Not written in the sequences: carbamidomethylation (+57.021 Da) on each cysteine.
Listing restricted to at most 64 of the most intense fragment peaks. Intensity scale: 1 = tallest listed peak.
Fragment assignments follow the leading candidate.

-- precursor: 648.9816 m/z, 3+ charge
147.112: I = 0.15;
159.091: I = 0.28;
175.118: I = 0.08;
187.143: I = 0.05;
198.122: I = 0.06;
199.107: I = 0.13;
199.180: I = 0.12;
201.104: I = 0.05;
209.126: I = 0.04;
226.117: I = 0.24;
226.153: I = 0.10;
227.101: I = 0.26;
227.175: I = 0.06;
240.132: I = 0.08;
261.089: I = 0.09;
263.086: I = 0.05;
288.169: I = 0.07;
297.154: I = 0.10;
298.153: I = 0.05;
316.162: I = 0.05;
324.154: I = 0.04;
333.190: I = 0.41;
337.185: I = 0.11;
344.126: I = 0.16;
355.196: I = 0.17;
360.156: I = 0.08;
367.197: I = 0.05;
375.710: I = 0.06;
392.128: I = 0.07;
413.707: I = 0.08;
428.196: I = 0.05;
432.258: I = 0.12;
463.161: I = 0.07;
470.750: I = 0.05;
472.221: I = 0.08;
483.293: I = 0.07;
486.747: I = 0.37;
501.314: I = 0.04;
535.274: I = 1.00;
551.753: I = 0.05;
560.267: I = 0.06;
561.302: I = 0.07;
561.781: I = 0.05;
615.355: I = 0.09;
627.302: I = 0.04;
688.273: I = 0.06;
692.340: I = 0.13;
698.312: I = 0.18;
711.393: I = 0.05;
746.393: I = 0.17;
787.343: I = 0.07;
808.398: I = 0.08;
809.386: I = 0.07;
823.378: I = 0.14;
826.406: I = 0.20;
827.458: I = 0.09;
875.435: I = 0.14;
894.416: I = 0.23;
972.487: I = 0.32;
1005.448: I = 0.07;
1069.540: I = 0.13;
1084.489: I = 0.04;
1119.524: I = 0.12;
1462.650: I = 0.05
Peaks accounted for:
147.11 y(1)
333.19 y(2)
432.26 y(3)
561.30 y(4)
692.34 y(5)
823.38 y(6)
894.42 y(7)
1119.52 y(9)
560.27 y(9)^2
1462.65 y(12)
226.15 b(2)
355.20 b(3)
483.29 b(4)
826.41 b(7)
413.71 b(7)^2
561.78 b(10)^2
627.30 b(11)^2
316.16 y(2)-17
1005.45 y(8)-17
551.75 y(9)-17^2
209.13 b(2)-17
337.19 b(3)-18
808.40 b(7)-18
809.39 b(7)-17
297.15 internal PQA
344.13 internal PMD
360.16 internal MEV
392.13 internal MME
428.20 internal PQAM
472.22 internal KPMD
688.27 internal PQAMME
698.31 internal PEKPMD
159.09 immonium W
Best match: KPEKPMDPQAMMEVWK
Assignment confidence: firm, 99%
Chemical formula: C86H137N21O24S3 | Calculated monoisotopic mass: 1943.9307 Da | Mass error: -4.0 ppm | Share of listed intensity explained: 47% | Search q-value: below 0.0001 | Source protein: DUF1579 domain-containing protein (NITMOv2_0449, A0A0K2G7H0) | Protein's organism: Nitrospira moscoviensis | Precursor neutral mass: 1943.923 Da | Order taken from the database: K1-P2, P5-D7, P8-Q9

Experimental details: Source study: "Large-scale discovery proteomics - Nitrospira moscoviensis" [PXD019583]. Species of origin: Nitrospira moscoviensis. Digest: trypsin. The instrument used was Q Exactive.